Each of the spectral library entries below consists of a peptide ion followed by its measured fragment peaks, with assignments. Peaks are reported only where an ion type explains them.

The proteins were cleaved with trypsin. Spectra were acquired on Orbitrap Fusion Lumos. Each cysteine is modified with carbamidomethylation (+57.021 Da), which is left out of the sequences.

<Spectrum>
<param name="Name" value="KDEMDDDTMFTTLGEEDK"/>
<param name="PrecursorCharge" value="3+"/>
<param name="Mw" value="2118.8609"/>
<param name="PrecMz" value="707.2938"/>
<mass_to_charge>102.054 104.053 120.081 129.102 130.086 147.112 159.075 175.105 185.092 187.070 187.144 199.070 203.100 215.138 217.081 221.127 226.117 231.060 231.113 244.128 245.076 249.122 262.139 300.156 316.113 355.160 362.101 373.170 391.182 429.200 431.138 447.132 466.668 475.669 504.211 520.226 559.233 577.245 619.236 672.324 690.329 716.249 734.260 773.359 791.375 831.283 849.291 874.417 892.423 932.329 950.336 1021.481 1039.489 1053.378 1063.368 1081.378 1152.517 1170.529 1228.456 1311.495 1412.529</mass_to_charge>
<intensity>2.40 27.78 86.87 19.24 7.01 11.16 3.13 2.34 7.68 7.95 7.43 2.25 2.58 2.64 2.76 6.30 4.86 2.82 6.85 8.45 4.56 5.54 22.72 2.68 4.64 2.65 1.98 22.40 15.60 4.18 5.30 2.97 3.35 3.01 4.36 10.78 2.73 100.00 12.82 2.04 50.73 2.55 12.79 4.06 57.67 5.26 30.79 2.85 71.04 40.01 62.50 12.45 40.72 3.36 17.08 61.77 2.05 2.39 9.33 2.66 2.55</intensity>
<assignment>"Imm-E" "Imm-M" "Imm-F" "y(1)-H2O" "y(1)-NH3" "y(1)" "internal-GE-CO" "internal-TT-CO" "internal-TT-H2O" "internal-GE" "internal-TL-CO" "internal-DT-H2O" "internal-TT" "internal-TL" "internal-DT" "internal-FT-CO" "b(2)-H2O" "internal-DD" "internal-FT-H2O" "b(2)" "internal-DE" "internal-FT" "y(2)" "internal-LGE" "internal-GEE" "b(3)-H2O" "internal-MDD" "b(3)" "y(3)" "internal-LGEE" "internal-GEED" "internal-DDDT" "b(8)-H2O^2+" "b(8)^2+" "b(4)" "y(4)" "y(5)-H2O" "y(5)" "b(5)" "y(6)-H2O" "y(6)" "b(6)-H2O" "b(6)" "y(7)-H2O" "y(7)" "b(7)-H2O" "b(7)" "y(8)-H2O" "y(8)" "b(8)-H2O" "b(8)" "y(9)-H2O" "y(9)" "a(9)" "b(9)-H2O" "b(9)" "y(10)-H2O" "y(10)" "b(10)" "b(11)-H2O" "b(12)-H2O"</assignment>
</Spectrum>
How sure: high

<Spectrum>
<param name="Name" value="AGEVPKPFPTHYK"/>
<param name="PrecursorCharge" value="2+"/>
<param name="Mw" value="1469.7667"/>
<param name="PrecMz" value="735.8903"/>
<mass_to_charge>101.071 102.055 110.071 129.066 129.102 136.075 147.112 187.071 201.123 217.132 226.154 229.118 245.128 258.108 310.175 329.181 336.165 357.177 405.211 447.236 470.275 557.809 645.332 668.377 743.352 792.404 889.455 1006.530 1017.544 1024.547 1114.602 1161.617</mass_to_charge>
<intensity>9.48 7.39 19.58 21.95 41.46 6.49 6.01 6.10 5.78 2.91 45.92 8.21 3.49 85.89 14.94 11.69 3.75 21.63 16.39 9.36 5.05 11.08 40.33 10.31 10.06 5.59 100.00 5.51 7.34 7.37 85.35 4.67</intensity>
<assignment>"a(2)" "Imm-E" "Imm-H" "b(2)" "y(1)-H2O" "Imm-Y" "y(1)" "internal-GE" "internal-EV-CO" "internal-PF-CO" "internal-PK" "internal-EV" "internal-PF" "b(3)" "y(2)" "a(4)" "internal-PTH" "b(4)" "b(8)-NH3^2+" "y(3)" "internal-PKPF" "y(9)^2+" "y(5)" "internal-PKPFPT" "internal-PFPTHY" "y(6)" "y(7)" "b(10)-H2O" "y(8)" "b(10)" "y(9)" "b(11)"</assignment>
</Spectrum>
How sure: high

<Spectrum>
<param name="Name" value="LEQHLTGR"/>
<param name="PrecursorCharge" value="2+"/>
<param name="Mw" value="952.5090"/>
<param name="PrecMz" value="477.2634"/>
<mass_to_charge>101.071 110.071 175.119 215.138 232.139 243.134 251.150 333.187 347.192 356.197 446.272 468.751 480.257 508.251 583.330 694.364 711.387 822.420 840.429 953.520</mass_to_charge>
<intensity>3.18 3.70 3.59 6.88 2.05 3.65 1.61 8.91 7.12 1.20 14.73 1.07 1.47 1.65 22.36 12.14 9.86 6.18 6.72 100.00</intensity>
<assignment>"Imm-Q" "Imm-H" "y(1)" "a(2)" "y(2)" "b(2)" "internal-HL" "y(3)" "y(6)-H2O^2+" "y(6)^2+" "y(4)" "prec-NH3^2+" "a(4)" "b(4)" "y(5)" "y(6)-NH3" "y(6)" "y(7)-H2O" "y(7)" "prec"</assignment>
</Spectrum>
How sure: high

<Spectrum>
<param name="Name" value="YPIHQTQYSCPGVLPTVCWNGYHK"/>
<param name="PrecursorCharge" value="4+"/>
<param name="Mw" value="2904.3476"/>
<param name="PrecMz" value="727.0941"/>
<mass_to_charge>110.071 127.087 129.102 133.043 136.075 147.113 155.081 159.091 171.112 181.096 199.107 248.069 254.149 266.125 266.160 284.171 315.114 361.683 367.234 414.182 425.714 426.210 434.717 447.235 482.708 504.256 511.268 516.250 543.270 550.761 565.332 618.296 622.293 639.322 705.368 716.828 740.373 766.361 804.380 850.422 851.404 868.425 964.402 1003.499 1031.492 1063.473 1100.512 1118.522 1164.513 1243.560 1261.574 1278.551 1374.662 1627.811</mass_to_charge>
<intensity>5.62 1.17 2.60 15.32 31.45 2.53 15.21 3.11 2.32 2.26 1.68 2.33 38.96 2.19 2.90 5.08 3.07 1.81 14.69 1.98 3.00 2.54 4.60 1.89 1.93 5.22 4.01 3.06 2.05 3.49 1.59 5.41 2.20 4.77 4.48 1.77 2.96 1.66 12.95 2.57 2.91 22.33 23.97 4.69 2.93 7.76 9.31 5.86 5.83 9.35 100.00 2.55 12.32 22.39</intensity>
<assignment>"Imm-H" "internal-PG-CO" "y(1)-H2O" "Imm-C(cam)" "Imm-Y" "y(1)" "internal-PG" "Imm-W" "internal-PT-CO" "internal-PT-H2O" "internal-PT" "internal-SC" "internal-PGV" "internal-HQ" "y(2)-H2O" "y(2)" "internal-CPG" "b(6)-H2O^2+" "internal-PGVL" "internal-CPGV" "b(7)-H2O^2+" "b(7)-NH3^2+" "b(7)^2+" "y(3)" "y(7)^2+" "y(4)" "b(4)" "b(8)^2+" "y(14)^3+" "b(9)-H2O^2+" "internal-PGVLPT" "y(5)" "b(5)-NH3" "b(5)" "internal-PIHQTQ" "b(12)^2+" "b(6)" "b(13)^2+" "y(6)" "b(7)-H2O" "b(7)-NH3" "b(7)" "y(7)" "a(8)" "b(8)" "y(8)" "b(9)-H2O" "b(9)" "y(9)" "y(10)-H2O" "y(10)" "b(10)" "y(11)" "y(14)"</assignment>
</Spectrum>
How sure: high